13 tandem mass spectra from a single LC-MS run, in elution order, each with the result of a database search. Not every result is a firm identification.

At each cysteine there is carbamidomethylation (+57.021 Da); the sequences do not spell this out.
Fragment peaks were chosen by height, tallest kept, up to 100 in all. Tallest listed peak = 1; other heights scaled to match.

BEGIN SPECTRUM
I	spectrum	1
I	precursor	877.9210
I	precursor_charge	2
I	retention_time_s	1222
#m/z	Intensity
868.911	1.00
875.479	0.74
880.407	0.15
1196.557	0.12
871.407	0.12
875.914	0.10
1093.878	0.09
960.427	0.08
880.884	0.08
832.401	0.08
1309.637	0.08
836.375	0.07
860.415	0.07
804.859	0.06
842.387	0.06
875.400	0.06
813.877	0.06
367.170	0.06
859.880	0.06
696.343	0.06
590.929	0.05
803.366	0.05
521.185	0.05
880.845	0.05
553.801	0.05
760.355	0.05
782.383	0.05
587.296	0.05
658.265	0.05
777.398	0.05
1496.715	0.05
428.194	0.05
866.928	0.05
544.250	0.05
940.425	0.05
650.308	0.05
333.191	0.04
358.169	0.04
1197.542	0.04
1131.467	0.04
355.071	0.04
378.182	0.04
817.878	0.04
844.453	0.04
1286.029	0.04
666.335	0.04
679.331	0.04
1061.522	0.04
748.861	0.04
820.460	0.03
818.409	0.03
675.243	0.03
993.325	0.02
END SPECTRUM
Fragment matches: 868.911 (precursor-H2O²⁺) | 1196.557 (y10) | 960.427 (y8) | 1309.637 (y11) | 804.859 (b14²⁺) | 696.343 (b6) | 777.398 (b7-H2O) | 428.194 (b4-H2O) | 679.331 (b6-NH3) | 1061.522 (b9)
First choice: QMSVIHVEHSETTEK
Confidence in the match: 90%
Other candidates: none

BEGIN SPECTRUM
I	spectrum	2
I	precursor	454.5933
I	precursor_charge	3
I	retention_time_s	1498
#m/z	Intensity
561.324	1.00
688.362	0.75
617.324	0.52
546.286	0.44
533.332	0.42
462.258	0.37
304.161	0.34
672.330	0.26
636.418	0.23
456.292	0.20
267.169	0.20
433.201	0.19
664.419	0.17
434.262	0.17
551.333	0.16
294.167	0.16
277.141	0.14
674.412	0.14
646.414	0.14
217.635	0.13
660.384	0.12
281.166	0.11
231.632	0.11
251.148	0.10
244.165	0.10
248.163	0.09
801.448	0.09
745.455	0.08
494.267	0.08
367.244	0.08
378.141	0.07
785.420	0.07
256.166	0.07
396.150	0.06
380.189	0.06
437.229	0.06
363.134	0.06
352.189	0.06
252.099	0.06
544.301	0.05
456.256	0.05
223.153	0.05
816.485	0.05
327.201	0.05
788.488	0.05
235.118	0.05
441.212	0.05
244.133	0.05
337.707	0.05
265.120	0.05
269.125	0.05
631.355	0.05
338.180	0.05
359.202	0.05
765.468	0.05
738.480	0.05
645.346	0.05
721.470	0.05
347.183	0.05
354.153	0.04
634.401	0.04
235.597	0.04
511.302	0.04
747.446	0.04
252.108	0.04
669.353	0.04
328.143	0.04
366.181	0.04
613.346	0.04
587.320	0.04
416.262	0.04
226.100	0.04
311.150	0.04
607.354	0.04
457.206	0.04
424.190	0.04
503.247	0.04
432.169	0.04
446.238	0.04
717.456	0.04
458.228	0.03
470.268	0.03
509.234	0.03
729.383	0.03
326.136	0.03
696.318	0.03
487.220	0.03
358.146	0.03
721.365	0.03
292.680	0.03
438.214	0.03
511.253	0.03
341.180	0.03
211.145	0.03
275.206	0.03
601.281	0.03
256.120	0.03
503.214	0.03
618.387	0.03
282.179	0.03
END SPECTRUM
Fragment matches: 561.324 (b5) | 688.362 (y6) | 617.324 (y5) | 546.286 (y4) | 533.332 (a5) | 462.258 (b4) | 304.161 (y2) | 433.201 (y3) | 434.262 (a4) | 294.167 (b2) | 277.141 (b2-NH3) | 674.412 (b6) | 646.414 (a6) | 281.166 (b5²⁺) | 231.632 (b4²⁺) | 801.448 (y7) | 745.455 (b7) | 256.166 (IAA internal) | 544.301 (b5-NH3) | 816.485 (b8) | 788.488 (a8) | 337.707 (b6²⁺) | 717.456 (a7)
First choice: HRPAVIAALEER
Confidence in the match: 99%
Other candidates: none

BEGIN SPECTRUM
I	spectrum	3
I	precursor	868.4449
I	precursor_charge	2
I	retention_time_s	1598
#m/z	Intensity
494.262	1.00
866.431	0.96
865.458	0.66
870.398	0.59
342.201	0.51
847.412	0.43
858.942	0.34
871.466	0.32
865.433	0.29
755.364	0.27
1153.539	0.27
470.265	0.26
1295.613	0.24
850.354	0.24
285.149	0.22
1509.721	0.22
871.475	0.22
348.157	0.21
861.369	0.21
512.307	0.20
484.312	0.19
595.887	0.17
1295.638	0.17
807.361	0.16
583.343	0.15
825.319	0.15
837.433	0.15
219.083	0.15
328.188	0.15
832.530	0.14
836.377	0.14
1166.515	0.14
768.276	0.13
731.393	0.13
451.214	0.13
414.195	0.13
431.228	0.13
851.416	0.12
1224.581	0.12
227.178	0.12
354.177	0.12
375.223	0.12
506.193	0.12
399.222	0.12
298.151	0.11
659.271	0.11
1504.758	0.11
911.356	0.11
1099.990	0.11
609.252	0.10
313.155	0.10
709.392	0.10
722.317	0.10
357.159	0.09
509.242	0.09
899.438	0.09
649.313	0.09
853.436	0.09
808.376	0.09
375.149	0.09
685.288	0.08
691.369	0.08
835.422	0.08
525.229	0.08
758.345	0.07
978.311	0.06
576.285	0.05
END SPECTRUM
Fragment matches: 494.262 (y4) | 342.201 (b3) | 755.364 (y14²⁺) | 1153.539 (y10) | 1295.613 (y12) | 1509.721 (y14) | 348.157 (PYS internal) | 512.307 (b5) | 484.312 (a5) | 583.343 (b6) | 837.433 (y7) | 328.188 (IDV internal) | 1224.581 (y11) | 227.178 (b2) | 399.222 (IDVA internal) | 709.392 (y6) | 899.438 (b9) | 691.369 (y6-H2O)
First choice: LIDVAASNDQSKPYSK
Confidence in the match: 99%
Other candidates: none

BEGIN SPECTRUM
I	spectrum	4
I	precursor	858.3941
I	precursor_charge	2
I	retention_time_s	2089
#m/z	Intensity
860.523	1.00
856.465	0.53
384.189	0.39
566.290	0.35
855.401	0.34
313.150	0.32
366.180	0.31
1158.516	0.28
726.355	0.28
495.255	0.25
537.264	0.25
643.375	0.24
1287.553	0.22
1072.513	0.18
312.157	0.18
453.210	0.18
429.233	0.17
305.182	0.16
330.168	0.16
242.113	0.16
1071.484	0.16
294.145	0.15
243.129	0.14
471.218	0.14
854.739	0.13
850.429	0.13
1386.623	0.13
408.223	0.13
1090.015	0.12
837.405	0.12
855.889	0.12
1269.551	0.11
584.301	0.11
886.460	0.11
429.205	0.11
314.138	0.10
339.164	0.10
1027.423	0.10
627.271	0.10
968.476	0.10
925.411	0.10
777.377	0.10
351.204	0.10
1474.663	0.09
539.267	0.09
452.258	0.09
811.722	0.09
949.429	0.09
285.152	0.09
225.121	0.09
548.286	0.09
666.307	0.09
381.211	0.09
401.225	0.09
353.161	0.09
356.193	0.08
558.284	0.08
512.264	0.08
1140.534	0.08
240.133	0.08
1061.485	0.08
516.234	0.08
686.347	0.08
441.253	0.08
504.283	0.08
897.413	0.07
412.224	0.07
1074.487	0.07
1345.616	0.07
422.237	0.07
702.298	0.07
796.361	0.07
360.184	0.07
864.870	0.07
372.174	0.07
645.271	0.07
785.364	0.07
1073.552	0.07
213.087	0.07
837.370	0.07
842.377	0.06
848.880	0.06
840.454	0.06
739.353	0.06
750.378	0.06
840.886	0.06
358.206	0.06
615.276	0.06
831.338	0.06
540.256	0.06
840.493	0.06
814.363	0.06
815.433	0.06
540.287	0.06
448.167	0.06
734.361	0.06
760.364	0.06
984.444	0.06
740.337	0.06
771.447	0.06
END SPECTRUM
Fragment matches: 1158.516 (y11) | 537.264 (y5) | 1287.553 (y12) | 312.157 (b3-H2O) | 429.233 (b4) | 330.168 (b3) | 1071.484 (y10) | 1386.623 (y13) | 1269.551 (y12-H2O) | 351.204 (y3) | 558.284 (b5) | 897.413 (y8) | 785.364 (y15-NH3²⁺) | 213.087 (b2-H2O) | 750.378 (y7) | 540.256 (b5-H2O) | 984.444 (y9)
First choice: ETVVESSSM[Oxidation]NVGEFGK
Confidence in the match: 99%
Other candidates: none

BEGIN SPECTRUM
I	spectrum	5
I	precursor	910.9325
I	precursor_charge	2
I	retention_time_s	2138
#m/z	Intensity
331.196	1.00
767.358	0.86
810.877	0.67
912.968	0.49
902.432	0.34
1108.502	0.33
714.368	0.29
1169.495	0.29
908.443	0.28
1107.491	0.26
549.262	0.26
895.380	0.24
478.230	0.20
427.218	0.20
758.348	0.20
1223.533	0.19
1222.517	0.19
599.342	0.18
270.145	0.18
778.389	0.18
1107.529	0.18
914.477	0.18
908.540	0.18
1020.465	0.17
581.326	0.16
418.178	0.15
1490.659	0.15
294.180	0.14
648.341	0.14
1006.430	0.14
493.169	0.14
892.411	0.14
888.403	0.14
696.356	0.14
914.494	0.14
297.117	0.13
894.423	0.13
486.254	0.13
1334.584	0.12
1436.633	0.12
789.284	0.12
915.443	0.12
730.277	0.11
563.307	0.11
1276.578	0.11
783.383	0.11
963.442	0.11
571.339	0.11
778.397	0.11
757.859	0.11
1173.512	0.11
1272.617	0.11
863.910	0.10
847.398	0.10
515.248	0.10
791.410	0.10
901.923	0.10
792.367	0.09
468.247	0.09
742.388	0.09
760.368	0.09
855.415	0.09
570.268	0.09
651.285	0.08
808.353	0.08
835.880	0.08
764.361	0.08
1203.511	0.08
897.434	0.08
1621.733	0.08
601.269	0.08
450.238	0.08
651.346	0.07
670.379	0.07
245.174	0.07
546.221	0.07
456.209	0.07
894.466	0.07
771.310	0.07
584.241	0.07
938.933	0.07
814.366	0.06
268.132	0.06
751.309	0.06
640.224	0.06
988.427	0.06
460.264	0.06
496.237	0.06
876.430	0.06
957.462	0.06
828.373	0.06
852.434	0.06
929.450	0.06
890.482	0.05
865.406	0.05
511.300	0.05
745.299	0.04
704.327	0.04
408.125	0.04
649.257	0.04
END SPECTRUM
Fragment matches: 331.196 (y3) | 767.358 (y15²⁺) | 810.877 (y16²⁺) | 902.432 (precursor-NH3²⁺) | 1108.502 (y11 M+1) | 714.368 (b7) | 1107.491 (y11) | 549.262 (y5) | 478.230 (y4) | 427.218 (PTLD internal) | 758.348 (y15-H2O²⁺) | 1222.517 (y12) | 599.342 (b6) | 270.145 (b3-H2O) | 1020.465 (y10) | 581.326 (b6-H2O) | 1490.659 (b15) | 648.341 (y6) | 892.411 (y8) | 696.356 (b7-H2O) | 486.254 (b5) | 1436.633 (y14) | 783.383 (b8-H2O) | 963.442 (y9) | 571.339 (a6) | 1173.512 (b12) | 1272.617 (b13) | 901.923 (precursor-H2O²⁺) | 468.247 (b5-H2O) | 760.368 (y7-NH3) | 929.450 (b10)
First choice: ISSPTLDSGADEVAM[Oxidation]PSK
Confidence in the match: 99%
Other candidates: none

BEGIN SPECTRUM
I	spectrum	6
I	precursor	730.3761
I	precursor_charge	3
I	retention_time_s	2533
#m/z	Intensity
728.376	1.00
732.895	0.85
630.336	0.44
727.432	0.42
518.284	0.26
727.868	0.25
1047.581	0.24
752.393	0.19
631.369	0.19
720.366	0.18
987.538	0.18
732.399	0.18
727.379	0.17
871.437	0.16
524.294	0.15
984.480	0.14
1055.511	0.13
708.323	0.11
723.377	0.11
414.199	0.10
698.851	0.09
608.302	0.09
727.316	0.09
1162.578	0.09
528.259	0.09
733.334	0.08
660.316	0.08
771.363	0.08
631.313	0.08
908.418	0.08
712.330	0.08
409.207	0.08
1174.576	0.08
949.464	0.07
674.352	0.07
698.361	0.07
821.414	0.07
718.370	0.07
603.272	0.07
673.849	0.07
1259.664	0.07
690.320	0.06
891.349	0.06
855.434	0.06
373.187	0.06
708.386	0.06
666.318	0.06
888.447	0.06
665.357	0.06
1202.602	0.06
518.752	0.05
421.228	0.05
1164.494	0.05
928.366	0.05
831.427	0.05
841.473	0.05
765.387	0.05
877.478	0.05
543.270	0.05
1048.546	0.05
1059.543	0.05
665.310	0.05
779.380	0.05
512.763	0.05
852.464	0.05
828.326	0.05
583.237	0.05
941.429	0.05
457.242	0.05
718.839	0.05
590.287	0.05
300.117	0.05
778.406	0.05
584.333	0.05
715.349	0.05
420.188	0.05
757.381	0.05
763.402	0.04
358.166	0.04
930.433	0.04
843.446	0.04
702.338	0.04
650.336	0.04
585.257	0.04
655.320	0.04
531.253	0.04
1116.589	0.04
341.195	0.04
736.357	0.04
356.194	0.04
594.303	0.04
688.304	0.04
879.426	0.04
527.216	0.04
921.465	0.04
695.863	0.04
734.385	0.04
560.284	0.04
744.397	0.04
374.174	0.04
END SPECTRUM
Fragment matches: 518.284 (y4) | 631.369 (y5) | 987.538 (y8) | 984.480 (b9) | 1055.511 (b10) | 528.259 (b10²⁺) | 771.363 (b14-NH3²⁺) | 855.434 (b8) | 708.386 (y12-H2O²⁺) | 666.318 (b12²⁺) | 1202.602 (b11) | 421.228 (y3) | 841.473 (y7-NH3) | 757.381 (y13-NH3²⁺) | 1116.589 (y9-H2O)
First choice: LSGYHTPVEAFEQVLPHHK
Confidence in the match: 90%
Other candidates: none

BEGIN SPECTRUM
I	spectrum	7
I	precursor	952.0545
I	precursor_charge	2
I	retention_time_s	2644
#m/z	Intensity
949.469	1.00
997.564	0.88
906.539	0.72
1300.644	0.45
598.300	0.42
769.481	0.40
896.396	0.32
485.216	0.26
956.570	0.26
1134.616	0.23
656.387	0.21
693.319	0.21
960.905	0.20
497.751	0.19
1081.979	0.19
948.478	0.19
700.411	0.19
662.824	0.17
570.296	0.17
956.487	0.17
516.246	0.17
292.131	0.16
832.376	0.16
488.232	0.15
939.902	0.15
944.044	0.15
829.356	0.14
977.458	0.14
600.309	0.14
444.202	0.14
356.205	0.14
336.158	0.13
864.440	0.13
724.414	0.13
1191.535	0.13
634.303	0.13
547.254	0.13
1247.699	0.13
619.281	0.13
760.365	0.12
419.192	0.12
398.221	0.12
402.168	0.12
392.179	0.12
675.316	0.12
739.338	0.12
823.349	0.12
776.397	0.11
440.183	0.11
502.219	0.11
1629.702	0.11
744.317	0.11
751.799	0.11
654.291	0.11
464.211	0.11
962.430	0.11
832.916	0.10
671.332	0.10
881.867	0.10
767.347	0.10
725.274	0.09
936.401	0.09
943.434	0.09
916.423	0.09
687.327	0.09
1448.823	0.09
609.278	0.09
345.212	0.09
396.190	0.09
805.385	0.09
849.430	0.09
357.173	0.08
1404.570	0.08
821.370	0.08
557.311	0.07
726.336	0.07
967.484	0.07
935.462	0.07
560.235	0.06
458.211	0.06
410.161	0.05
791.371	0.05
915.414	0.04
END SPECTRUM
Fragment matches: 997.564 (y9) | 906.539 (b8) | 769.481 (b7) | 1134.616 (y10) | 656.387 (b6) | 700.411 (y6) | 724.414 (y13²⁺) | 1247.699 (y11)
First choice: KLDVTVLHPLSPEVISR
Confidence in the match: 90%
Other candidates: none

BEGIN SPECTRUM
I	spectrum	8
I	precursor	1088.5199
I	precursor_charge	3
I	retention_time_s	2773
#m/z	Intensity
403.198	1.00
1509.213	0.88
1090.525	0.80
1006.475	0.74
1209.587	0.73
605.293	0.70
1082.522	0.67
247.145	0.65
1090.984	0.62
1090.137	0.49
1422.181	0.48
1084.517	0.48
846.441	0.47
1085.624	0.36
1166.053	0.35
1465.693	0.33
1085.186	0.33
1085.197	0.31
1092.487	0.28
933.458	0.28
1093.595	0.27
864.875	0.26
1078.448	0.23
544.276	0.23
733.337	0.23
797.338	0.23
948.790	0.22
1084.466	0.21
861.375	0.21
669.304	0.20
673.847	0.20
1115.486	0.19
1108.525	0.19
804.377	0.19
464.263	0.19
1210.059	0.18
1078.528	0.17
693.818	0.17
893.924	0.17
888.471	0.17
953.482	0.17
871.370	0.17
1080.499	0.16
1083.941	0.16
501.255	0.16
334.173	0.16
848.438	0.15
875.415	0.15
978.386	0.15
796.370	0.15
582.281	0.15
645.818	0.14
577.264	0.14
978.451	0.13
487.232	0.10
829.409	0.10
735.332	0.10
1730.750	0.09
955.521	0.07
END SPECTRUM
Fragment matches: 403.198 (b4-H2O) | 1509.213 (y28²⁺) | 1006.475 (y28³⁺) | 1209.587 (y10) | 605.293 (y10²⁺) | 1082.522 (precursor-H2O³⁺) | 247.145 (b2) | 1422.181 (y26²⁺) | 846.441 (b8) | 1166.053 (y21²⁺) | 1465.693 (y27²⁺) | 933.458 (b9) | 733.337 (b7) | 334.173 (b3) | 645.818 (y11-H2O²⁺) | 829.409 (b8-NH3)
First choice: FVSSPTNLSNATTSASENFVPLQDQEQHSK
Confidence in the match: 60%
Other candidates: none

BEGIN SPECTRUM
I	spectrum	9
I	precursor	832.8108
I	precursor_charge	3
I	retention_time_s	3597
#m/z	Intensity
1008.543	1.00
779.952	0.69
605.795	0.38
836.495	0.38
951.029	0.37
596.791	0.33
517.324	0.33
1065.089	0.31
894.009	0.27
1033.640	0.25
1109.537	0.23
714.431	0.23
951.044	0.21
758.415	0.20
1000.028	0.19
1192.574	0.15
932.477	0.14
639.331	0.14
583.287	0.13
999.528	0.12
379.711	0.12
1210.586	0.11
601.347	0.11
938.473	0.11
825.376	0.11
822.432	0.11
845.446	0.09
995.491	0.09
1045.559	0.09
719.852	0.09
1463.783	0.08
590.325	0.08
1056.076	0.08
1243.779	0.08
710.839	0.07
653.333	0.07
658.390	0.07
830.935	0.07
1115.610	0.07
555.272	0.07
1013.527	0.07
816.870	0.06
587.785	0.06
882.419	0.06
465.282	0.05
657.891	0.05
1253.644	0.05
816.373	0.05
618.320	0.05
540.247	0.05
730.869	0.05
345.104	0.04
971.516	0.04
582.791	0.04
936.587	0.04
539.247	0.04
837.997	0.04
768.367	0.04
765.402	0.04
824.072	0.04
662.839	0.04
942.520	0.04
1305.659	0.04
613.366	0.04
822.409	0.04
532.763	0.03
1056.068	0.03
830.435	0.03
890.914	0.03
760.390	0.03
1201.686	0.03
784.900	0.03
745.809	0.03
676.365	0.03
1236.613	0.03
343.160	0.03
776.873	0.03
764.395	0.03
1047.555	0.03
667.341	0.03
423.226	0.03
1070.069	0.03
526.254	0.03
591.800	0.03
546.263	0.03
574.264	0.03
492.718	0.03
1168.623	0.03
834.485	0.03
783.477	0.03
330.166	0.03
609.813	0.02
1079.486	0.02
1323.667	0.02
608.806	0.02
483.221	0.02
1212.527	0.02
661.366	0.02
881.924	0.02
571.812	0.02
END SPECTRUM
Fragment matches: 517.324 (y9²⁺) | 1033.640 (y9) | 1463.783 (b14) | 1243.779 (y11) | 1253.644 (b12) | 618.320 (b12-H2O²⁺) | 936.587 (y8) | 613.366 (y5) | 1236.613 (b12-NH3) | 667.341 (b13-NH3²⁺)
First choice: QLLHALQSTSSSPLPPLLPVELR
Confidence in the match: 60%
Other candidates: none

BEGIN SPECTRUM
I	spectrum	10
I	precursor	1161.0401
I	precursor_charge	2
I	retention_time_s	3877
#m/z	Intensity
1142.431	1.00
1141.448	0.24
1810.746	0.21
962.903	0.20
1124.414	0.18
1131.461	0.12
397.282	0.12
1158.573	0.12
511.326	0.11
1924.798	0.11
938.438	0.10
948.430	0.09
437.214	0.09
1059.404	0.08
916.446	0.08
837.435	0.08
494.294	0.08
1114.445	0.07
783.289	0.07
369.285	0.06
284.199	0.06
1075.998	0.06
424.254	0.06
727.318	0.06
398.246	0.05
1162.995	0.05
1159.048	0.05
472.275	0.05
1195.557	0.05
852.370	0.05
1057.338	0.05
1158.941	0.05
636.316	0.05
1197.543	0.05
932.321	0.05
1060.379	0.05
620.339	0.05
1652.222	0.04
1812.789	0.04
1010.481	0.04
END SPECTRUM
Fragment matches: 1810.746 (y16) | 962.903 (y17²⁺) | 397.282 (b4) | 511.326 (b5) | 1924.798 (y17) | 938.438 (y7) | 437.214 (y3) | 837.435 (b8) | 494.294 (b5-NH3) | 369.285 (a4) | 284.199 (b3) | 1075.998 (y19²⁺) | 1195.557 (y10)
First choice: AVLINPNDSDSGEALCDLFDR
Confidence in the match: 90%
Other candidates: none

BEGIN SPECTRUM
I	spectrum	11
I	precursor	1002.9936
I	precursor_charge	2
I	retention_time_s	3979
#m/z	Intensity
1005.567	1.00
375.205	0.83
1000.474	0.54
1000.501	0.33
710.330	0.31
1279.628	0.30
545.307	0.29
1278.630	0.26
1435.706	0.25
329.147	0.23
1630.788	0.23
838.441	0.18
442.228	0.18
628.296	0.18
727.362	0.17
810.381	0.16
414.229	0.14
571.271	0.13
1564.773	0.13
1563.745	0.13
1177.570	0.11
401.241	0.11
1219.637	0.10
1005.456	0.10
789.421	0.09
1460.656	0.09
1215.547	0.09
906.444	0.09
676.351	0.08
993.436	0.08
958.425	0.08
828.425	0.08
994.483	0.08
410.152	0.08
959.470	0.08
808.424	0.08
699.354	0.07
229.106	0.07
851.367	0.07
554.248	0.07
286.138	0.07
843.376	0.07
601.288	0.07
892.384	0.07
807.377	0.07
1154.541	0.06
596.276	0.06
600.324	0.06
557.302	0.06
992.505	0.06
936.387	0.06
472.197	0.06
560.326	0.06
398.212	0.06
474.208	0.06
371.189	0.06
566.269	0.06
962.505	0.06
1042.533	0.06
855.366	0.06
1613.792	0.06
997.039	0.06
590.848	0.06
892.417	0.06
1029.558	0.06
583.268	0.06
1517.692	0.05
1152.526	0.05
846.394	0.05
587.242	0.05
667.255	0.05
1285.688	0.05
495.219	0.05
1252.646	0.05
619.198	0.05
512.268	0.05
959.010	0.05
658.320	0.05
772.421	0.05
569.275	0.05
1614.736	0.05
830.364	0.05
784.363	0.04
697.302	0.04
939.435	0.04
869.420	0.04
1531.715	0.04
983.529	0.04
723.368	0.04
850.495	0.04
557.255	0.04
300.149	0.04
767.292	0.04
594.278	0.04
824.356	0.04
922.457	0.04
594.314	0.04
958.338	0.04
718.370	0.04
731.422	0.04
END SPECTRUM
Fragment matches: 375.205 (y3) | 710.330 (b7-NH3) | 1279.628 (y11 M+1) | 545.307 (y5) | 1278.630 (y11) | 329.147 (b3) | 1630.788 (b15) | 442.228 (b4) | 628.296 (b6) | 727.362 (b7) | 571.271 (b5) | 1563.745 (y14) | 1177.570 (y10) | 789.421 (y7) | 1460.656 (b13) | 676.351 (y6) | 828.425 (b8) | 994.483 (precursor-NH3²⁺) | 554.248 (b5-NH3) | 286.138 (EGV internal) | 1517.692 (b14) | 772.421 (y7-NH3) | 939.435 (b9-H2O)
First choice: VDNIEGVTECVIMGIPMK
Confidence in the match: 99%
Other candidates: none

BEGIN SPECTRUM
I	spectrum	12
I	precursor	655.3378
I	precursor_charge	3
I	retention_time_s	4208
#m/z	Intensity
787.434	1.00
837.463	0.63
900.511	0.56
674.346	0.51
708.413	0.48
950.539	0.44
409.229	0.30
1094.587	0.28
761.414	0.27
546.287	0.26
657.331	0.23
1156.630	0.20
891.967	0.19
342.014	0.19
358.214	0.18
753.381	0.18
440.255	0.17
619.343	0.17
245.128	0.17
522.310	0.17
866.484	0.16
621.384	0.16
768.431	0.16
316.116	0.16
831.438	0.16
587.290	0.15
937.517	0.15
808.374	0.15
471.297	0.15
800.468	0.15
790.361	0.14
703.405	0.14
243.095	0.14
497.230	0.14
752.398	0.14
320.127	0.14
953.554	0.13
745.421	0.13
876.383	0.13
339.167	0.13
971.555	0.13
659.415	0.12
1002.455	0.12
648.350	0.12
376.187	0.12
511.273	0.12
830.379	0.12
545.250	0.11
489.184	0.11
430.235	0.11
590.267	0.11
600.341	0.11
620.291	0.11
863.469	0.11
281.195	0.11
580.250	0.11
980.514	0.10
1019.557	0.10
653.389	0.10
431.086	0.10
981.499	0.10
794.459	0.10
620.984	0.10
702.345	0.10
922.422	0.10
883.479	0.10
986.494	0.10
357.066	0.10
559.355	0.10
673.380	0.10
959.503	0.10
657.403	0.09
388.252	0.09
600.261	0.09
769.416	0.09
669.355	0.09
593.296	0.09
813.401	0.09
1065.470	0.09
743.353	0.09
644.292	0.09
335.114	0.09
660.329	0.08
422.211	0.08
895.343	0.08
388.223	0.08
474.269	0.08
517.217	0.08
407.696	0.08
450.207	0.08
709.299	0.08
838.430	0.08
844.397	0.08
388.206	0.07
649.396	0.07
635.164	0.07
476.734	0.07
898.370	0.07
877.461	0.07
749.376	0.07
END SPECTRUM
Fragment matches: 787.434 (y6) | 900.511 (y7) | 674.346 (y5) | 546.287 (y4) | 657.331 (y5-NH3) | 1156.630 (y10) | 891.967 (y16-H2O²⁺) | 619.343 (y11-H2O²⁺) | 808.374 (b7) | 790.361 (b7-H2O) | 953.554 (y8-H2O) | 971.555 (y8) | 580.250 (b5) | 922.422 (b8) | 883.479 (y7-NH3) | 769.416 (y6-H2O) | 709.299 (b6)
First choice: YSTIDEVNAAILQLEER
Confidence in the match: 99%
Other candidates: none

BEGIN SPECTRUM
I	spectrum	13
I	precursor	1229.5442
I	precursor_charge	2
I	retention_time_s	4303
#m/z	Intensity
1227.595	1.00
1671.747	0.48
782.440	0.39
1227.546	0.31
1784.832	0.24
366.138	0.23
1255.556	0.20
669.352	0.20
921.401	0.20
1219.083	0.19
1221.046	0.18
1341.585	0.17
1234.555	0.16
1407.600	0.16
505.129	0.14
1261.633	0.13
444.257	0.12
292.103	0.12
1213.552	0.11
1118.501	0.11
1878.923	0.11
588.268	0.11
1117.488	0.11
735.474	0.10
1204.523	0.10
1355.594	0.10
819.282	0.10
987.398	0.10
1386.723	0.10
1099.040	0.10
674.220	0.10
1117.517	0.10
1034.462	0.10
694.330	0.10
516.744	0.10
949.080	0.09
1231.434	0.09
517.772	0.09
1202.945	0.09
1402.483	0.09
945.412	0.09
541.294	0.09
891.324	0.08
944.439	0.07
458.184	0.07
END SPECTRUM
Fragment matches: 921.401 (y8) | 1341.585 (y12) | 1407.600 (b13-NH3) | 505.129 (b4) | 1117.488 (b10) | 1204.523 (b11) | 987.398 (b9-NH3) | 1034.462 (y9) | 891.324 (b8)
First choice: NDCDPAFALLSGYIDNEDSSVR
Confidence in the match: 90%
Other candidates: none

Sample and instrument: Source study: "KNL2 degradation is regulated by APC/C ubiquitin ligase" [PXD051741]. Sample origin: Arabidopsis thaliana. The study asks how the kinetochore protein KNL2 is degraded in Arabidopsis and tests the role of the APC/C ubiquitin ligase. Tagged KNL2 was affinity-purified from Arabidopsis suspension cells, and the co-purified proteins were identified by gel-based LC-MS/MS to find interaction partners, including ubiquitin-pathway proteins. Sample conditions: extract: IgG bead affinity purification, in-gel tryptic digest. enzyme=trypsin. MS used: maXis.